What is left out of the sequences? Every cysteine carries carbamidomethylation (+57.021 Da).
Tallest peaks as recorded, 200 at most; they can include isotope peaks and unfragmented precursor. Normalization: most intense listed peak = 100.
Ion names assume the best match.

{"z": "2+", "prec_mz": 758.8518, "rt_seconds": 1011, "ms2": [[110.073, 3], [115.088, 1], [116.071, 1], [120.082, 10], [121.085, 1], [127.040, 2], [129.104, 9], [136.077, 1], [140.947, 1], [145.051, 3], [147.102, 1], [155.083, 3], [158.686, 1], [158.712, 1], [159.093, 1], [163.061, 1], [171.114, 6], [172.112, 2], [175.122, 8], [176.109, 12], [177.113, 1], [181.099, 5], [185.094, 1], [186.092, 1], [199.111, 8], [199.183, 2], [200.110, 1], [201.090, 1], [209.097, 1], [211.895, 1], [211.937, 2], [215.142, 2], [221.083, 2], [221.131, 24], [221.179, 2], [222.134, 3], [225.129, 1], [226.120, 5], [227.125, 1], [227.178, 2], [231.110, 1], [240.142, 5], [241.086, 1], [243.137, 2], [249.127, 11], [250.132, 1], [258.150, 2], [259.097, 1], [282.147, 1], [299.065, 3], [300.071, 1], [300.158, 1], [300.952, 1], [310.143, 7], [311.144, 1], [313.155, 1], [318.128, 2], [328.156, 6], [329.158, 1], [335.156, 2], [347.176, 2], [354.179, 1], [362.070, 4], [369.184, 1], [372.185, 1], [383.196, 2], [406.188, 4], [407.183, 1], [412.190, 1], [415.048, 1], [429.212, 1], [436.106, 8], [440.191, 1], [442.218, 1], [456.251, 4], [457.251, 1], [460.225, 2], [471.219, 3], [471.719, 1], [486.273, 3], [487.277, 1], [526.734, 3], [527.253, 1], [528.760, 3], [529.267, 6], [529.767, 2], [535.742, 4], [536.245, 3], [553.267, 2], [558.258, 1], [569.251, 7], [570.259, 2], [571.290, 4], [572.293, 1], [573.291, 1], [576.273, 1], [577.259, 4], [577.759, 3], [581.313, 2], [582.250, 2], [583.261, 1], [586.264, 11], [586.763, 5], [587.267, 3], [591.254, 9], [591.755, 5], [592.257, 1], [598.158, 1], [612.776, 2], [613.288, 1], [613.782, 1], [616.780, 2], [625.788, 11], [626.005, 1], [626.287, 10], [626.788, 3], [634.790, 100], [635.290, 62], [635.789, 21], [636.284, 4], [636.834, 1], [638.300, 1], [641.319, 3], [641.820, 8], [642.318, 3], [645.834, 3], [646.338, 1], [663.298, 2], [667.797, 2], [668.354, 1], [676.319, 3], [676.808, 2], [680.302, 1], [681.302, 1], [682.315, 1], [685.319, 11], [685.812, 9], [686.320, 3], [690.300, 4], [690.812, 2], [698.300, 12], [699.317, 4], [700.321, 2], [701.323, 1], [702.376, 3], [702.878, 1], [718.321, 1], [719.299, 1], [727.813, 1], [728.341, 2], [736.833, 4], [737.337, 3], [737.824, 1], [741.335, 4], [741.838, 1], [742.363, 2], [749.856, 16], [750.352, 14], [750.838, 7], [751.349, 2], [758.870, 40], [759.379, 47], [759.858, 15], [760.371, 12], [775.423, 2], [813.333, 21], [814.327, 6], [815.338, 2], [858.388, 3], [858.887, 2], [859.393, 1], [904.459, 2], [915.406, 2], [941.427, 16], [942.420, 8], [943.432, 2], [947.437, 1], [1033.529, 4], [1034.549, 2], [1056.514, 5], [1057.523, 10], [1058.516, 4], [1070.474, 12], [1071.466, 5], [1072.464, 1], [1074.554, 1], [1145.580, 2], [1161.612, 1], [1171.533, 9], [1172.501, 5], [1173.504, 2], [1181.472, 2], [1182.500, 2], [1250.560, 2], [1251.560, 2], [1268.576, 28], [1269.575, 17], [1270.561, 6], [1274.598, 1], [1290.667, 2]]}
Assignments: imm(F) = 120.082; imm(F) M+1 = 121.085; imm(Y) = 136.077; internal TP-CO = 171.114; y(1) = 175.122; internal TP-H2O = 181.099; internal TP = 199.111; a(2) = 221.131; a(2) M+1 = 222.134; b(2) = 249.127; b(2) M+1 = 250.132; internal EK = 258.150; internal TPT-H2O = 282.147; internal TPT = 300.158; internal PTE-H2O = 310.143; internal PTE-H2O M+1 = 311.144; y(2)-NH3 = 318.128; internal PTE = 328.156; internal PTE M+1 = 329.158; y(2) = 335.156; y(3) = 406.188; b(4)-H2O = 429.212; internal PTEK = 456.251; internal PTEK M+1 = 457.251; y(7)^2+ = 471.219; y(7)^2+ M+1 = 471.719; y(8)-H2O^2+ = 526.734; y(8)^2+ = 535.742; internal KDEY = 536.245; b(5)-H2O = 558.258; y(4) = 569.251; y(4) M+1 = 570.259; b(5) = 576.273; y(9)-H2O^2+ = 577.259; y(9)-H2O^2+ M+1 = 577.759; b(10)-NH3^2+ = 583.261; y(9)^2+ = 586.264; y(9)^2+ M+1 = 586.763; y(9)^2+ M+2 = 587.267; y(10)-H2O^2+ = 625.788; y(10)-H2O^2+ M+1 = 626.287; y(10)-H2O^2+ M+2 = 626.788; y(10)^2+ = 634.790; y(10)^2+ M+1 = 635.290; y(10)^2+ M+2 = 635.789; y(11)-H2O^2+ = 676.319; y(11)-NH3^2+ = 676.808; y(5)-H2O = 680.302; y(11)^2+ = 685.319; y(5) = 698.300; internal PTEKDE = 700.321; internal PTEKDE M+1 = 701.323; precursor-H2O^2+ = 749.856; precursor-H2O^2+ M+1 = 750.352; y(6) = 813.333; y(7) = 941.427; y(8) = 1070.474; y(9) = 1171.533; y(10)-H2O = 1250.560; y(10)-NH3 = 1251.560; y(10) = 1268.576; y(10) M+1 = 1269.575
Best match: FTPTEKDEYACR
How sure: 99%
Modifications: only the fixed ones; Elemental formula: C65H97N17O23S; Theoretical neutral mass: 1515.6664 Da; Error: +14.9 ppm; Share of listed intensity explained: 54%; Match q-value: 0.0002; From protein: Beta-2-microglobulin (B2M, P61769); Position in protein: 90-101; Measured neutral mass: 1515.689 Da

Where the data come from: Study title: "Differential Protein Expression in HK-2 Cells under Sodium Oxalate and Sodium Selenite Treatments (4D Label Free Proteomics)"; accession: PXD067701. The sample was prepared from Homo sapiens. Proteins were digested with trypsin. Spectra from Q Exactive, fragmentation method HCD.